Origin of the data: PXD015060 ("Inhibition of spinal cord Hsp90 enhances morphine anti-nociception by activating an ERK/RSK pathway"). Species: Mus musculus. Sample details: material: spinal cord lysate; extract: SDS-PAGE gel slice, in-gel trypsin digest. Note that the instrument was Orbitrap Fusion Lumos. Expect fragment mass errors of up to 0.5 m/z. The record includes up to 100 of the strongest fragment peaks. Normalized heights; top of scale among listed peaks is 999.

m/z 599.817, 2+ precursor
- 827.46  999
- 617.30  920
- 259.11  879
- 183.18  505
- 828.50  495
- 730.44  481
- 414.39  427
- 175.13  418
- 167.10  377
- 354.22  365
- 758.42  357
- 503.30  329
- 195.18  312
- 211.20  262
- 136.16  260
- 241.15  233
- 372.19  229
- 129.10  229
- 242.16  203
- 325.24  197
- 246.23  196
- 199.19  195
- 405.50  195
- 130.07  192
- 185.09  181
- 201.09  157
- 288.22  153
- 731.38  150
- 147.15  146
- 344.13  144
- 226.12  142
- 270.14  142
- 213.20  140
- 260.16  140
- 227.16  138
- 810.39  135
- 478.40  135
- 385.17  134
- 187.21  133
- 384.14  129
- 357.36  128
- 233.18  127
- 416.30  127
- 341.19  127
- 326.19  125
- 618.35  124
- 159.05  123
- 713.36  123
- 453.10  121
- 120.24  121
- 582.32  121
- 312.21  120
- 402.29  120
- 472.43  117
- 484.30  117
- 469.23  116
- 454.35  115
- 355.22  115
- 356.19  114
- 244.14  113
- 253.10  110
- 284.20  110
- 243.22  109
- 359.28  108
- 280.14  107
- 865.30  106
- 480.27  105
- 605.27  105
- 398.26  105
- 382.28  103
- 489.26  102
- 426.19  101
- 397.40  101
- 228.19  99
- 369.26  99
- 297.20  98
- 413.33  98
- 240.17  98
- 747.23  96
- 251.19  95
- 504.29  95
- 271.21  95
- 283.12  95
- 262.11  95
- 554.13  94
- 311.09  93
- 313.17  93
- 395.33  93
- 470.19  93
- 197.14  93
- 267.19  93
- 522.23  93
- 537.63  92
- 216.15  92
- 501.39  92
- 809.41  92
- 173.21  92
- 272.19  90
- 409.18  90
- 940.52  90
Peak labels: 175.13 (y_1 +R); 288.22 (y_2 +I); 402.29 (y_3 +N); 503.30 (y_4 +T); 617.30 (y_5 +N); 730.44 (y_6 +L); 827.46 (y_7 +P); 414.39 (y_7^2+); 940.52 (y_8 +L); 259.11 (b_2 +(-nh3)-QM(ox)); 372.19 (b_3 +L); 469.23 (b_4 +P); 582.32 (b_5 +L); 713.36 (y_6-17); 241.15 (b_2-18); 354.22 (b_3-18); 344.13 (a_3); 504.29 (y_4 13C); 618.35 (y_5 13C); 731.38 (y_6 13C); 828.50 (y_7 13C)
Candidates, best first:
1. (-nh3)-QM(ox)LPLNTNIR	99%
Chemical formula: C51H87N15O16S | Monoisotopic mass: 1197.6176 Da | Protein match: Exportin-1 (Xpo1, Q6P5F9) | Protein positions: 296-305 | Order not fixed by the main ion series: Q1-M2